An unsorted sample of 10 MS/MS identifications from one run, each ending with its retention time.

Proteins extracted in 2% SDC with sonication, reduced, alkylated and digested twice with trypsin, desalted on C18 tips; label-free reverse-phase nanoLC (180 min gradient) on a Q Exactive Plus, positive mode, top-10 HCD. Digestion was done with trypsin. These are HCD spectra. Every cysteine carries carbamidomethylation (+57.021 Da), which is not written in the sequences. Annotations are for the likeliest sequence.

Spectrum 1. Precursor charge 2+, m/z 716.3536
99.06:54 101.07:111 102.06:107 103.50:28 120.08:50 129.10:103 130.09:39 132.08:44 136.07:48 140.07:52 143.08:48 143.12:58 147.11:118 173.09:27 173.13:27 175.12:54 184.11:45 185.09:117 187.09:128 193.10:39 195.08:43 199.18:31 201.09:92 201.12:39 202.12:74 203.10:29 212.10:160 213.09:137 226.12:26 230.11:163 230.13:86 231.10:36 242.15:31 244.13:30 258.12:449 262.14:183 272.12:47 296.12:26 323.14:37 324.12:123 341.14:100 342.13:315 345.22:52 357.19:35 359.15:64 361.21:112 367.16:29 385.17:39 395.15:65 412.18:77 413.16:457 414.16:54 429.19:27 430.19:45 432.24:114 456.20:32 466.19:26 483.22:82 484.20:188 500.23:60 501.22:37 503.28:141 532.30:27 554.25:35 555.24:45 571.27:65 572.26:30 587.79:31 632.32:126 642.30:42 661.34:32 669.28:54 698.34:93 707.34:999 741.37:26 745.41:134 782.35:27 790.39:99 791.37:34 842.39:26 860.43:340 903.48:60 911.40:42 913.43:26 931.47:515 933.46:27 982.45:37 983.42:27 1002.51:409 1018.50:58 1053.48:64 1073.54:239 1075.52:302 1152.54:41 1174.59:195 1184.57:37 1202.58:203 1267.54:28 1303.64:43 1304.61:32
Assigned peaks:
- y1, 147.11
- y2, 262.14
- y3, 361.21
- y4, 432.24
- y5, 503.28
- y6, 632.32
- y7, 745.41
- y8, 860.43
- y9, 931.47
- y10, 1002.51
- y11, 1073.54
- y12, 1202.58
- y13, 1303.64
- b3, 359.15
- b4, 430.19
- b5, 501.22
- b6, 572.26
- y1-H2O, 129.10
- y1-NH3, 130.09
- y2-H2O, 244.13
- y12-H2O, 1184.57
- b2-H2O, 212.10
- b2-NH3, 213.09
- b3-H2O, 341.14
- b3-NH3, 342.13
- b4-H2O, 412.18
- b4-NH3, 413.16
- b5-H2O, 483.22
- b5-NH3, 484.20
- b6-H2O, 554.25
- b6-NH3, 555.24
- b7-H2O, 669.28
- b10-H2O, 982.45
- b10-NH3, 983.42
- b11-H2O, 1053.48
- b12-H2O, 1152.54
- a1, 101.07
- a2, 202.12
- precursor-H2O^2, 707.34
- internal AA, 143.08
- internal EA-CO, 173.09
- internal EA, 201.09
- internal TE-CO, 203.10
- internal TE, 231.10
- internal AAV, 242.15
- internal EAA, 272.12
- internal ADLE, 429.19
- E immonium, 102.06
Proposed sequence: QTEAAADLEAAVDK
Probability: 99%
Could also be: none
RT: 141.8 min

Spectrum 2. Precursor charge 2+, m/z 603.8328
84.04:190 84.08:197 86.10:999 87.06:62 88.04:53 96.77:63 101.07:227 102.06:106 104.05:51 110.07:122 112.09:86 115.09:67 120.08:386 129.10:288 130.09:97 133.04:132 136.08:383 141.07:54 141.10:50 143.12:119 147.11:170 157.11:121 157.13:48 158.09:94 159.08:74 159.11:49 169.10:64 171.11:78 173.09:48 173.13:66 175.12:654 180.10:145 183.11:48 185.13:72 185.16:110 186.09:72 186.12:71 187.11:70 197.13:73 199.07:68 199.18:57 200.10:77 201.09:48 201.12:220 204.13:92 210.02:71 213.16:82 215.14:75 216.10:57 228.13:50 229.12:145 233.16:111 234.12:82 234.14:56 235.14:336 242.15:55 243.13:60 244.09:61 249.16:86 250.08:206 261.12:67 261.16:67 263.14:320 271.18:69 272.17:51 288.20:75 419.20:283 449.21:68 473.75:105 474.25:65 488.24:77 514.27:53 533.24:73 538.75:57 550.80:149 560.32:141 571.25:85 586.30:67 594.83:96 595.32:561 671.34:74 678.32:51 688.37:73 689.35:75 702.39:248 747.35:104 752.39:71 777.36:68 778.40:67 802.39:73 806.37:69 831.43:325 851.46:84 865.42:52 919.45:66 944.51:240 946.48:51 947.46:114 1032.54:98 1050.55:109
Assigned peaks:
- y1, 175.12
- y2, 288.20
- y9, 1050.55
- b3, 449.21
- b6, 678.32
- b7, 806.37
- b8, 919.45
- b9, 1032.54
- y1-H2O, 157.11
- y1-NH3, 158.09
- y2-NH3, 271.18
- precursor-H2O^2, 594.83
- precursor-NH3^2, 595.32
- E-H2O immonium, 84.04
- L/I immonium, 86.10
- Q immonium, 101.07
- E immonium, 102.06
- R-NH3 immonium, 112.09
- Y immonium, 136.08
Proposed sequence: RYESAAQLLR
Probability: 99%
Could also be: none
RT: 111.8 min

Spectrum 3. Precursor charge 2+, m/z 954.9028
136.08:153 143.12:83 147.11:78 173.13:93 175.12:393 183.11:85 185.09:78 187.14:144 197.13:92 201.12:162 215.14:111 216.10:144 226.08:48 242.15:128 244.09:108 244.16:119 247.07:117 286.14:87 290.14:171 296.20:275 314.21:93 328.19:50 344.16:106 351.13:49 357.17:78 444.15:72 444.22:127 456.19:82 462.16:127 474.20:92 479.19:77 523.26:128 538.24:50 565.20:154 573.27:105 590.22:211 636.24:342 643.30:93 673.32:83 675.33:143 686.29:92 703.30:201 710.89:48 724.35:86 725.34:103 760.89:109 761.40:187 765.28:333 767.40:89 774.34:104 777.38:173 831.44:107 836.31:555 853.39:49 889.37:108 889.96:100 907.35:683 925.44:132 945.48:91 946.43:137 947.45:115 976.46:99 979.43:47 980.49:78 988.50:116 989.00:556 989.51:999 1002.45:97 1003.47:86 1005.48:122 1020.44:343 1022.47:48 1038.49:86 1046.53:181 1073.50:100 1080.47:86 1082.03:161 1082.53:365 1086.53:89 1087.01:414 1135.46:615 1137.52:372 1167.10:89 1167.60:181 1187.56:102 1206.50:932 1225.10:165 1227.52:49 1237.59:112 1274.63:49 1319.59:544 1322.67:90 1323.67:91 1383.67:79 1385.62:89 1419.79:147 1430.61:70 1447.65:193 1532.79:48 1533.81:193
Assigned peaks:
- y1, 175.12
- y2, 290.14
- y4, 565.20
- y5, 636.24
- y6, 765.28
- y7, 836.31
- y8, 907.35
- y9, 1020.44
- y10, 1135.46
- y11, 1206.50
- y12, 1319.59
- y13, 1447.65
- b2, 247.07
- b4, 462.16
- b5, 590.22
- b6, 703.30
- b7, 774.34
- b8, 889.37
- b9, 1002.45
- b10, 1073.50
- y13-NH3, 1430.61
- b4-H2O, 444.15
- b6-NH3, 686.29
- internal SQQ, 344.16
Proposed sequence: MDSQQLADLAAEACDDR
Probability: 99%
Could also be: none
RT: 178.4 min

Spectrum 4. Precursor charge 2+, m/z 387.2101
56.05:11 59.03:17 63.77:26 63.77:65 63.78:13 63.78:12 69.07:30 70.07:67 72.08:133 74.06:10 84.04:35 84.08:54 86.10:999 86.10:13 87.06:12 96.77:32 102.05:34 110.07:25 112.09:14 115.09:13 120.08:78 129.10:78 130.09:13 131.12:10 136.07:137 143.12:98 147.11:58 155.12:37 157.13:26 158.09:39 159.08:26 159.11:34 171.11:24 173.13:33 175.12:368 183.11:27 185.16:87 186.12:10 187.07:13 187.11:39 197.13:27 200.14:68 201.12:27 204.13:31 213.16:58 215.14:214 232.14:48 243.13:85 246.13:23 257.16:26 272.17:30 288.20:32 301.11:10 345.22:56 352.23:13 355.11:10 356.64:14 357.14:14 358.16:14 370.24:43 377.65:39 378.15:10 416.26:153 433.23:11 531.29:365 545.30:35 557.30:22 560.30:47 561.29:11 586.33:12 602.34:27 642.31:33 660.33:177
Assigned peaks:
- y1, 175.12
- y2, 232.14
- y3, 345.22
- y4, 416.26
- y5, 531.29
- y6, 660.33
- b2, 243.13
- b3, 358.16
- y1-NH3, 158.09
- y6-H2O, 642.31
- a2, 215.14
- internal IG-CO, 143.12
- internal DA-CO, 159.08
- internal IG, 171.11
- internal DA, 187.07
- E-H2O immonium, 84.04
- L/I immonium, 86.10
- E immonium, 102.05
- R-NH3 immonium, 112.09
Proposed sequence: IEDAIGR
Probability: 98%
Could also be: none
RT: 70.7 min

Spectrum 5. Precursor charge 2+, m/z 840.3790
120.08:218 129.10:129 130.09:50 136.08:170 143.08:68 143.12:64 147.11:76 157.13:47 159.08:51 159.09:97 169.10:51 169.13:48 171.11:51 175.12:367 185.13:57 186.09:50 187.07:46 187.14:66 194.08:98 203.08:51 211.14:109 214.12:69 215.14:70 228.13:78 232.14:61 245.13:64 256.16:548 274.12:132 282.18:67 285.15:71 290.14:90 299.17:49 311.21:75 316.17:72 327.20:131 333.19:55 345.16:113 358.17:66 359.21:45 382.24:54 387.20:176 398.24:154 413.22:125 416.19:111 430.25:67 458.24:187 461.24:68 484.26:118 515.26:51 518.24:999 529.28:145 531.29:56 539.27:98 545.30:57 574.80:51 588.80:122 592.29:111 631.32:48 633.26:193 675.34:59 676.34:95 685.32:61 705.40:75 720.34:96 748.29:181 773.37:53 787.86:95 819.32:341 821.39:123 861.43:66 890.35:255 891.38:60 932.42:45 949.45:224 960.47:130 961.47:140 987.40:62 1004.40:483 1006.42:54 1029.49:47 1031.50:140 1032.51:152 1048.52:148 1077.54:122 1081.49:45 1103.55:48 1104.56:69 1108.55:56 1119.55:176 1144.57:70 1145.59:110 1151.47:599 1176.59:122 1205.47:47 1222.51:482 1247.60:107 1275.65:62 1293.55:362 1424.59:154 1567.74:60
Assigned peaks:
- y1, 175.12
- y2, 290.14
- y4, 518.24
- y5, 633.26
- y6, 748.29
- y7, 819.32
- y8, 890.35
- y9, 1004.40
- y10, 1151.47
- y11, 1222.51
- y12, 1293.55
- y13, 1424.59
- b2, 143.08
- b3, 256.16
- b4, 387.20
- b5, 458.24
- b6, 529.28
- b7, 676.34
- b9, 861.43
- y11-NH3, 1205.47
- b8-NH3, 773.37
- a4, 359.21
- a5, 430.25
- internal AL-CO, 157.13
- internal AD-CO, 159.08
- internal AL, 185.13
- internal NA, 186.09
- internal AD, 187.07
- internal MA, 203.08
- internal LM, 245.13
- internal MAA, 274.12
- internal ALM, 316.17
- F immonium, 120.08
Proposed sequence: AALMAAFNAADDPMDR
Probability: 99%
Could also be: none
RT: 180.7 min

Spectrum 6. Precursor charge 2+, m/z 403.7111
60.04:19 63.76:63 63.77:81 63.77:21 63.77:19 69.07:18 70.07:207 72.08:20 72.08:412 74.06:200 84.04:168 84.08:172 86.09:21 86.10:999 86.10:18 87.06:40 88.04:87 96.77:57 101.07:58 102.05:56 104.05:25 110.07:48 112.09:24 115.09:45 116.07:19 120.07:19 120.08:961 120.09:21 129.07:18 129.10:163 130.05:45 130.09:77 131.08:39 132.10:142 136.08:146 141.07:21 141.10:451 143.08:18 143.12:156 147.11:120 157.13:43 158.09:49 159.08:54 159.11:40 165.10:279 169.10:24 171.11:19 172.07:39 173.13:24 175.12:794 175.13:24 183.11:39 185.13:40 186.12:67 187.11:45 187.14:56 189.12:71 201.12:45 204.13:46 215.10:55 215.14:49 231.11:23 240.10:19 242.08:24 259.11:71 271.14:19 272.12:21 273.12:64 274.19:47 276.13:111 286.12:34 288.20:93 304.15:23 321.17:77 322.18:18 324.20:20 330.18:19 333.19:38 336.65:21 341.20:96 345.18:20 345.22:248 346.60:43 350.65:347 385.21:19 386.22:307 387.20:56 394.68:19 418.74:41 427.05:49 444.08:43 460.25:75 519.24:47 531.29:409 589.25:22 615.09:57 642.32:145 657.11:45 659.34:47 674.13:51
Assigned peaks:
- y1, 175.12
- y2, 288.20
- y3, 345.22
- y4, 460.25
- y5, 531.29
- y6, 659.34
- y6^2, 330.18
- b2, 276.13
- y1-NH3, 158.09
- y6-NH3, 642.32
- y6-H2O^2, 321.17
- b2-NH3, 259.11
- internal GI-CO, 143.12
- internal GI, 171.11
- Q-NH3 immonium, 84.04
- L/I immonium, 86.10
- D immonium, 88.04
- Q immonium, 101.07
- R-NH3 immonium, 112.09
- F immonium, 120.08
Proposed sequence: FQADGIR
Probability: 99%
Could also be: none
RT: 82.8 min

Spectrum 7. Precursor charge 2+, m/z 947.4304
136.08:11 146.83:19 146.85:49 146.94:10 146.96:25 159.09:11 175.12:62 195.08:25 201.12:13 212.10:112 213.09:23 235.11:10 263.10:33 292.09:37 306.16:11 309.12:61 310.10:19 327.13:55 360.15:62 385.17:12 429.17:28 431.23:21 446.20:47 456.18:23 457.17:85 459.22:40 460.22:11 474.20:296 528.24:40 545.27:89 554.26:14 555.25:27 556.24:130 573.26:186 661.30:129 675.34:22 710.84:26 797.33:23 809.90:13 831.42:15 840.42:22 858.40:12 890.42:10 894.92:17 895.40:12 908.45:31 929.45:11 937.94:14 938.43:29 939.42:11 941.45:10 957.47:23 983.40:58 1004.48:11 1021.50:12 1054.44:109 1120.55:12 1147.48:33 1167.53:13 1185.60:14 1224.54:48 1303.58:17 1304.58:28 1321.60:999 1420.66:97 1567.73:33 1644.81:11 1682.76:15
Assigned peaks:
- y1, 175.12
- y4, 554.26
- y6, 797.33
- y8, 983.40
- y9, 1054.44
- y10, 1167.53
- y11, 1224.54
- y12, 1321.60
- y12^2, 661.30
- y13, 1420.66
- y13^2, 710.84
- y14, 1567.73
- y15, 1682.76
- b2, 212.10
- b3, 327.13
- b4, 474.20
- b5, 573.26
- b8, 840.42
- y12-H2O, 1303.58
- y12-NH3, 1304.58
- b2-NH3, 195.08
- b3-H2O, 309.12
- b3-NH3, 310.10
- b4-H2O, 456.18
- b4-NH3, 457.17
- b5-H2O, 555.25
- b5-NH3, 556.24
- a4, 446.20
- a5, 545.27
- precursor-H2O^2, 938.43
- internal PD, 213.09
- internal DF-CO, 235.11
- internal DF, 263.10
- internal PDF, 360.15
- internal PDFV, 459.22
- Y immonium, 136.08
Proposed sequence: NPDFVPGIAGENETYDR
Probability: 99%
Could also be: none
RT: 153.8 min

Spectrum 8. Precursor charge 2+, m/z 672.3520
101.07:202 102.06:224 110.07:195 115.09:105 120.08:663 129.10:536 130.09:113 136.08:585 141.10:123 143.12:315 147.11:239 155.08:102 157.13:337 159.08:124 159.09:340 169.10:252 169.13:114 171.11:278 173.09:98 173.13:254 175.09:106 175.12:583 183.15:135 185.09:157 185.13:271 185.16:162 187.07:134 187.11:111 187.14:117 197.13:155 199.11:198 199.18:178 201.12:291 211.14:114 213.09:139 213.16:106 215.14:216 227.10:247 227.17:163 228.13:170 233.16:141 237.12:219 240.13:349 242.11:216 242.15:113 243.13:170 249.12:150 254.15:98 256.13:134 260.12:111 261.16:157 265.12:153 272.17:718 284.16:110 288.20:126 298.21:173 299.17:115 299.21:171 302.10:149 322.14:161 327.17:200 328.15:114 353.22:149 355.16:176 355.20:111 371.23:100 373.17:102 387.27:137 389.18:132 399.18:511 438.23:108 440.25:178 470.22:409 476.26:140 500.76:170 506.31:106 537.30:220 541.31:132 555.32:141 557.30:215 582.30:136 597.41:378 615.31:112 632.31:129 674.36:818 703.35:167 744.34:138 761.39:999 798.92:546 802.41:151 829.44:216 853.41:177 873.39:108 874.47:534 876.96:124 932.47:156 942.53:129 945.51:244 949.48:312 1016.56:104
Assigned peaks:
- y1, 175.12
- y4, 476.26
- y6, 674.36
- y7, 761.39
- y8, 874.47
- y9, 945.51
- y10, 1016.56
- y11^2, 557.30
- b3, 328.15
- b4, 399.18
- b5, 470.22
- b2-H2O, 213.09
- internal PAA, 240.13
- internal SPA, 256.13
- internal SPAA, 327.17
- internal PAAL, 353.22
- internal PAALS, 440.25
- internal PAALSP, 537.30
- F immonium, 120.08
Proposed sequence: (ac)-TSPAALSPTPFGR
Probability: 99%
Could also be: none
RT: 167.2 min

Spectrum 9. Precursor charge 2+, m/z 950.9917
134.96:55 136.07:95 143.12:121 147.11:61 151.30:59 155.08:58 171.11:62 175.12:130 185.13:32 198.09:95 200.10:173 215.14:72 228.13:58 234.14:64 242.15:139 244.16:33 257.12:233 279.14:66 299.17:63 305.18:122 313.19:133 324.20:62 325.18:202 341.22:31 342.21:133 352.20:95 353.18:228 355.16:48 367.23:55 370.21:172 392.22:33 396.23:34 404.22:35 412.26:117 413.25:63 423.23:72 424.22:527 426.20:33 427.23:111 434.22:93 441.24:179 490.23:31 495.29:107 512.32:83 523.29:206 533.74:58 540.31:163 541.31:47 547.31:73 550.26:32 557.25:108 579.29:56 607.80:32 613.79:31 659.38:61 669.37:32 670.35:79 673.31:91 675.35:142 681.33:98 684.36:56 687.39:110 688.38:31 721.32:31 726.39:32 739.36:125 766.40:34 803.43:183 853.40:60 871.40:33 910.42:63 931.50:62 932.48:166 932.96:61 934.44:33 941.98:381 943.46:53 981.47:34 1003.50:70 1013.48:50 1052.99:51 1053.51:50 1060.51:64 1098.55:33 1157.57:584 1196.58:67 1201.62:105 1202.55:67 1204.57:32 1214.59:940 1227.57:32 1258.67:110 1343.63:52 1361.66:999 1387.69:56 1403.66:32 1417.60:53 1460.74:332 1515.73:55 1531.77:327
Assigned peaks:
- y1, 147.11
- y2, 234.14
- y3, 305.18
- y4, 434.22
- y5, 547.31
- y8, 803.43
- y10, 1003.50
- y12, 1157.57
- y12^2, 579.29
- y13, 1214.59
- y13^2, 607.80
- y14, 1361.66
- y14^2, 681.33
- y15, 1460.74
- y16, 1531.77
- b2, 200.10
- b3, 257.12
- b4, 370.21
- b5, 441.24
- b6, 540.31
- b12, 1098.55
- y13-H2O, 1196.58
- b4-H2O, 352.20
- b4-NH3, 353.18
- b5-H2O, 423.23
- b5-NH3, 424.22
- b6-NH3, 523.29
- b7-H2O, 669.37
- b7-NH3, 670.35
- b8-H2O, 726.39
- a4, 342.21
- a5, 413.25
- a6, 512.32
- precursor-H2O^2, 941.98
- internal GI-CO, 143.12
- internal GP, 155.08
- internal GI, 171.11
- internal IA, 185.13
- internal QL, 242.15
- internal AQL, 313.19
- internal GIAV, 341.22
- internal PGAE, 355.16
Proposed sequence: QAGIAVFGPGAEGAQLEASK
Probability: 99%
Could also be: none
RT: 162.0 min

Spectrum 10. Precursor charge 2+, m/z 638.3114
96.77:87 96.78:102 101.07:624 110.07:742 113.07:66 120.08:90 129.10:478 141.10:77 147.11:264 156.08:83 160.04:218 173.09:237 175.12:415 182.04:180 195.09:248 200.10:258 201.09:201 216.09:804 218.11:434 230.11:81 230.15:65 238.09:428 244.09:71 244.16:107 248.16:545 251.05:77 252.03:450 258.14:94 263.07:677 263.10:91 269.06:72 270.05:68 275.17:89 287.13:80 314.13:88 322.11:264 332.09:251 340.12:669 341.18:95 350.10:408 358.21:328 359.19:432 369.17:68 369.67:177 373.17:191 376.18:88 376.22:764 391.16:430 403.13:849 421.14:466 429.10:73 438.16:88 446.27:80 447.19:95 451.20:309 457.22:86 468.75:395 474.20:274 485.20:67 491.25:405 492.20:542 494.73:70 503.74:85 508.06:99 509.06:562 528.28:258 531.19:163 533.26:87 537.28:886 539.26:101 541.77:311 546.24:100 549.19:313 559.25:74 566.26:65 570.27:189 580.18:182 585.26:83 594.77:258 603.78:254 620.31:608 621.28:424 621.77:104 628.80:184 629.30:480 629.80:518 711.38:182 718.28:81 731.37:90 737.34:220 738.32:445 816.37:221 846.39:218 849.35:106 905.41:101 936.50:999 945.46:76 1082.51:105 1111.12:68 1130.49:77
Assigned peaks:
- y1, 175.12
- y4, 446.27
- y6, 711.38
- y8, 936.50
- y8^2, 468.75
- y9^2, 537.28
- b3, 340.12
- y9-H2O^2, 528.28
- b3-H2O, 322.11
- precursor-H2O^2, 629.30
- precursor-NH3^2, 629.80
- Q immonium, 101.07
- H immonium, 110.07
Proposed sequence: SDHPQHQVATR
Probability: 95%
Could also be: none
RT: 45.2 min